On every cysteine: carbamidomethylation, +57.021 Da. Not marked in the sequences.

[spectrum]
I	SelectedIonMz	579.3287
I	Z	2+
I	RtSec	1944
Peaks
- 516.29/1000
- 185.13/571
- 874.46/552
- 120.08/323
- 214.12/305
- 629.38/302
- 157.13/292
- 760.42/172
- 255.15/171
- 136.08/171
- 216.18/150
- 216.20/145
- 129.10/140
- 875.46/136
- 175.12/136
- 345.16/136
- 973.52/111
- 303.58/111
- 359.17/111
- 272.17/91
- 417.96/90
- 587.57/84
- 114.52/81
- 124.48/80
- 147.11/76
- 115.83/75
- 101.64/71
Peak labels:
175.12  y1
272.17  y2
516.29  y4
629.38  y5
760.42  y6
874.46  y7
973.52  y8
185.13  b2
255.15  y2-NH3
157.13  a2
214.12  VN internal
345.16  VNM internal
359.17  NMI internal
120.08  immonium F
Possible identities:
  LAVNMIPFPR (prob. 0.99)
PTMs: none
Theoretical neutral mass: 1156.6427 Da
Mass error: +0.1 ppm
Explained intensity: 75%
Bonds covered: 7 of 9
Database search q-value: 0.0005

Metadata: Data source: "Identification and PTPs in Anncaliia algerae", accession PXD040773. Taxon: Anncaliia algerae. Sample conditions: material: purified polar tubes from germinated spores; extract: sequential extract: 2.5% SDS, then 2.5% SDS with 100 mM DTT. Digestion enzyme: trypsin. Recorded with HCD fragmentation (instrument: Q Exactive HF).